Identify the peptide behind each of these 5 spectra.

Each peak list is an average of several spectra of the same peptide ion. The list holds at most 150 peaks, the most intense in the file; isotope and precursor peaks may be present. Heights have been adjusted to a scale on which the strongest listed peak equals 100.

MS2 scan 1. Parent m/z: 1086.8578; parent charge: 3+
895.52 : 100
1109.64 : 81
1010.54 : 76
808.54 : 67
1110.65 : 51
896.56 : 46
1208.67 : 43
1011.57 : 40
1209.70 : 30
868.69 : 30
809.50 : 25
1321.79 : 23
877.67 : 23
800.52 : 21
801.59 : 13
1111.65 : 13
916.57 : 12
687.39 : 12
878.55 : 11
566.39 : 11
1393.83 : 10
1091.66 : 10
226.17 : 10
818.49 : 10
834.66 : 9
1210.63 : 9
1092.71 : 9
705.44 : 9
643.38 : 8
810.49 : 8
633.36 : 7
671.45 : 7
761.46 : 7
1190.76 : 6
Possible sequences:
  SSDEELFQIYTHSESIALVVDSPQFFNR (90%)
Labelled peaks:
566.39: y4-NH3
633.36: a6
643.38: b6-H2O
808.54: y6
809.50: y6 M+1
868.69: b15-H2O^2
877.67: b15^2
895.52: y7
896.56: y7 M+1
1010.54: y8
1011.57: y8 M+1
1091.66: y9-H2O
1092.71: y9-H2O M+1
1109.64: y9
1110.65: y9 M+1
1190.76: y10-H2O
1208.67: y10
1209.70: y10 M+1
1321.79: y11

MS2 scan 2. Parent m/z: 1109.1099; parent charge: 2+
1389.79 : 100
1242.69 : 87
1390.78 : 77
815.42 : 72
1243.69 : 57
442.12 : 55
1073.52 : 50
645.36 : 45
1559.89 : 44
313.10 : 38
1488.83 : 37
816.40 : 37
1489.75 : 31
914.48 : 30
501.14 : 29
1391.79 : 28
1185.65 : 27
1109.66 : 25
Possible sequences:
  VESGSVVAVFGLGTVGLAVAEGAK (90%)
Labelled peaks:
442.12: b5-H2O
645.36: y7
815.42: y9
816.40: y9 M+1
914.48: y10
1185.65: y13
1242.69: y14
1243.69: y14 M+1
1389.79: y15
1390.78: y15 M+1
1488.83: y16
1489.75: y16 M+1
1559.89: y17

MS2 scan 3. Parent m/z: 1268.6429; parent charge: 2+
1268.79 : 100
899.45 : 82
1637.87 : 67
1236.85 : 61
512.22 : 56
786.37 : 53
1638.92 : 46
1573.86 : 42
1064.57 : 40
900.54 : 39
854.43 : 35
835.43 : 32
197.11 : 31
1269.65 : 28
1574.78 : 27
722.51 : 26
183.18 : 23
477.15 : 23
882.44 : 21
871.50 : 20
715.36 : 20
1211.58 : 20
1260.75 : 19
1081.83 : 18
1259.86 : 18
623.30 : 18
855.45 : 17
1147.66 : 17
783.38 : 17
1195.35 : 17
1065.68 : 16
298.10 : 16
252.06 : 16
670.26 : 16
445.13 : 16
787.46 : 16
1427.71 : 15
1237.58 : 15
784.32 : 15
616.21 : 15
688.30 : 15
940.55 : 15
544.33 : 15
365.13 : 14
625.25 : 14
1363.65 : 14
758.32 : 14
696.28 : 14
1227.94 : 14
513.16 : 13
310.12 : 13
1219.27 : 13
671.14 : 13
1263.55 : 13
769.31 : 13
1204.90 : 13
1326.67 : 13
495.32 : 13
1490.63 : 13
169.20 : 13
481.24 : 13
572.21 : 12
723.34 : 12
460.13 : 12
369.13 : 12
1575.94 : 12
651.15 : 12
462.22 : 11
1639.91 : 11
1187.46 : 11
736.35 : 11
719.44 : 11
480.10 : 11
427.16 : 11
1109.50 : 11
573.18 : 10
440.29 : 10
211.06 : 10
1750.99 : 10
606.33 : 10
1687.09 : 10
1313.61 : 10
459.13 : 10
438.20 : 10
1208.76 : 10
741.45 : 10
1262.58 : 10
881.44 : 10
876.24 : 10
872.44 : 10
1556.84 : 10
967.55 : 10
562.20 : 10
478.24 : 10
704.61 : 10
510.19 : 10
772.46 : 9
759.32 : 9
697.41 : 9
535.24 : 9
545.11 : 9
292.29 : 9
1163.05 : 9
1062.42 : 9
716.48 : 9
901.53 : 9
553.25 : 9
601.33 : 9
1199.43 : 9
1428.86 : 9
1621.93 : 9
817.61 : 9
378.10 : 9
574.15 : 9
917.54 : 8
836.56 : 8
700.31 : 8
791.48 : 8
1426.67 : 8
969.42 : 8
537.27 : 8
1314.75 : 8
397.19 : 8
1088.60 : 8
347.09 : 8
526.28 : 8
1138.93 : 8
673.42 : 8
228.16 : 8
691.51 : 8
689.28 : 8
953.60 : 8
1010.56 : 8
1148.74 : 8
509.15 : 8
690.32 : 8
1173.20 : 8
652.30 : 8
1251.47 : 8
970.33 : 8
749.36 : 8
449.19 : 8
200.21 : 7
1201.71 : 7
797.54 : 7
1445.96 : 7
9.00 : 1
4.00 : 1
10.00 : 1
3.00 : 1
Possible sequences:
  VPISM(ox)GNALPLTDM(ox)PLGTAIHNIE (99%)
Labelled peaks:
169.20: a2
197.11: b2
310.12: b3
397.19: b4
512.22: y4
513.16: y4 M+1
526.28: b5-H2O
544.33: b5
601.33: b6
625.25: y5
696.28: y6
715.36: b7
716.48: b7 M+1
758.32: a8
769.31: b8-NH3
786.37: b8
787.46: b8 M+1
797.54: y7
854.43: y8
855.45: y8 M+1
871.50: a9
881.44: b9-H2O
882.44: b9-NH3
899.45: b9
900.54: b9 M+1
967.55: y9
1064.57: y10
1065.68: y10 M+1
1109.50: b11
1211.58: y11
1219.27: y23^2
1259.86: precursor-H2O^2
1326.67: y12
1427.71: y13
1428.86: y13 M+1
1637.87: y15
1638.92: y15 M+1
1750.99: y16

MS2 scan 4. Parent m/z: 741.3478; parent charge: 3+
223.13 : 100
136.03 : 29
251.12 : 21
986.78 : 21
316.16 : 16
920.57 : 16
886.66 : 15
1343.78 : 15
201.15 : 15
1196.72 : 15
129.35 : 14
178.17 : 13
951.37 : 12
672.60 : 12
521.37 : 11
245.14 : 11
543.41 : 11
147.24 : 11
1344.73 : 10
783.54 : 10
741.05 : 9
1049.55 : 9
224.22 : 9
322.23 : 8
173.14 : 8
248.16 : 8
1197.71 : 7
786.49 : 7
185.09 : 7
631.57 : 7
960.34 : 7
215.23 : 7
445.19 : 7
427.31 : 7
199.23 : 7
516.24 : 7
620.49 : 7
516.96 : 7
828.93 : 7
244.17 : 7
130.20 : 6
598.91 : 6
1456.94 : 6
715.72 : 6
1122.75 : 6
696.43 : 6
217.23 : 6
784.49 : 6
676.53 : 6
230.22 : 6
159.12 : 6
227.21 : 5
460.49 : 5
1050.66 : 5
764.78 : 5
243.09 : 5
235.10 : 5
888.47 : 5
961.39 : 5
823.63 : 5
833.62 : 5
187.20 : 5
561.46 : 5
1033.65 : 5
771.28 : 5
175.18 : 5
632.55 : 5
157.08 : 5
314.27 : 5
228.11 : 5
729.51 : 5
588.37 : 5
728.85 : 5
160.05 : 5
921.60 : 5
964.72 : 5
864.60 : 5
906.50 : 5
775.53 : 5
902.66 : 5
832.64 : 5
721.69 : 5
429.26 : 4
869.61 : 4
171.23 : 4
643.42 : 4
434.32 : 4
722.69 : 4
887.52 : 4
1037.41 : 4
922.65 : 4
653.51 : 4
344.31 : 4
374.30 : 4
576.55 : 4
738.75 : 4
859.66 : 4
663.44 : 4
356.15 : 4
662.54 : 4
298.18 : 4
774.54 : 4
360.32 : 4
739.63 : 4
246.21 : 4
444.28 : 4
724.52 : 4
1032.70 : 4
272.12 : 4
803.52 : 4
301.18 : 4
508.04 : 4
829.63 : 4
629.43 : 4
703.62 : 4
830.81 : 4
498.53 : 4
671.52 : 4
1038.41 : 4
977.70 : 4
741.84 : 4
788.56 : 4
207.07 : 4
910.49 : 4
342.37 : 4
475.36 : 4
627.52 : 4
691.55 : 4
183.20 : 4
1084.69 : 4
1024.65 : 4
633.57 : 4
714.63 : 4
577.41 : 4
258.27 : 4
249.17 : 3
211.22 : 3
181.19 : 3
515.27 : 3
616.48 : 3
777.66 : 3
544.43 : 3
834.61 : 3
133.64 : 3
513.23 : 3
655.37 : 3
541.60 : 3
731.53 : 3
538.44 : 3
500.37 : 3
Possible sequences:
  SYAEDEALFFEHYVSSVTK (99%)
Labelled peaks:
136.03: Y immonium
147.24: y1
223.13: a2
230.22: y2-H2O
248.16: y2
251.12: b2
322.23: b3
434.32: y4
521.37: y5
598.91: y10^2
620.49: y6
672.60: y11^2
783.54: y7
784.49: y7 M+1
886.66: y15^2
920.57: y8
921.60: y8 M+1
951.37: y16^2
986.78: y17^2
1049.55: y9
1050.66: y9 M+1
1196.72: y10
1197.71: y10 M+1
1343.78: y11
1344.73: y11 M+1

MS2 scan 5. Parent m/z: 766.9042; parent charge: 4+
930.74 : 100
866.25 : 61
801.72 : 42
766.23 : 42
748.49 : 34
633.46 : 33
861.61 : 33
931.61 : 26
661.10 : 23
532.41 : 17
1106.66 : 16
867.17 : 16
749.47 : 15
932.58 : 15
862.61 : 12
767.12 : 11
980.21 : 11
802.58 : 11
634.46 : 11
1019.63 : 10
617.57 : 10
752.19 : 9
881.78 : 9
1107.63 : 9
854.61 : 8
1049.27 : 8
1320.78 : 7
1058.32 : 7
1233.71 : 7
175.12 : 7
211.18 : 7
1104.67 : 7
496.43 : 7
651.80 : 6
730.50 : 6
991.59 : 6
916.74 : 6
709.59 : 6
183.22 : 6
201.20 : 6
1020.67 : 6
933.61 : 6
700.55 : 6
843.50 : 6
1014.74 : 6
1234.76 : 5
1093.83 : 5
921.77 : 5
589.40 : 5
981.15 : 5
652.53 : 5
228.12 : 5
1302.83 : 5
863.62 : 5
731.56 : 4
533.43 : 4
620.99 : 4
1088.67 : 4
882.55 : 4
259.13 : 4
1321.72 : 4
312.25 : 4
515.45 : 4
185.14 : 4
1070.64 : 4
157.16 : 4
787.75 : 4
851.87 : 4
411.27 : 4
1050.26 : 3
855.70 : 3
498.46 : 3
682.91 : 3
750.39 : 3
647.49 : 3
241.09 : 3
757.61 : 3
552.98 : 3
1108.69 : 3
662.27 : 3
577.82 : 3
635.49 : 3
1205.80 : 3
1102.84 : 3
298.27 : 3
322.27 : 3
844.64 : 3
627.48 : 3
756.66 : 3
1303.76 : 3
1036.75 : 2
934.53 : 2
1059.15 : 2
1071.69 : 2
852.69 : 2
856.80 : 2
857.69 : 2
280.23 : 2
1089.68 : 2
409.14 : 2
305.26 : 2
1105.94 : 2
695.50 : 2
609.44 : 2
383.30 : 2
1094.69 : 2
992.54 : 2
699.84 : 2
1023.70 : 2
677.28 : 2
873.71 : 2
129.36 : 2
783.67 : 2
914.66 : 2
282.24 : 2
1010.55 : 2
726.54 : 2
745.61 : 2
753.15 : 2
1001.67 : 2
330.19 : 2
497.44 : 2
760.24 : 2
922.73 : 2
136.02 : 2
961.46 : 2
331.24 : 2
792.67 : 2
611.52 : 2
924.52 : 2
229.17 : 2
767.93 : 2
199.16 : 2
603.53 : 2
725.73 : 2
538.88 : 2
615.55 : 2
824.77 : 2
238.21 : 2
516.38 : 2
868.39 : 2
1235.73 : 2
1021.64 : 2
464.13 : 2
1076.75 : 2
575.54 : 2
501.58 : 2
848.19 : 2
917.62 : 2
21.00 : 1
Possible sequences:
  VLQDRLEHLESPLAEEVSSALDTPLFR (98%)
Labelled peaks:
157.16: y1-H2O
175.12: y1
305.26: y2-NH3
322.27: y2
532.41: y4
533.43: y4 M+1
617.57: b10^2
633.46: y5
634.46: y5 M+1
661.10: b11^2
730.50: y6-H2O
748.49: y6
749.47: y6 M+1
801.72: b14^2
843.50: y7-H2O
844.64: y7-H2O M+1
854.61: b7
855.70: b7 M+1
861.61: y7
862.61: y7 M+1
866.25: b15^2
930.74: b16^2
932.58: y8
933.61: y8 M+1
980.21: b17^2
991.59: b8
992.54: b8 M+1
1019.63: y9
1020.67: y9 M+1
1088.67: y10-H2O
1104.67: b9
1106.66: y10
1107.63: y10 M+1
1233.71: b10
1234.76: b10 M+1
1320.78: b11
1321.72: b11 M+1

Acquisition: The sample under study is from Zea mays. Ions fragmented via HCD. Expect fragment mass errors of up to 0.5 m/z.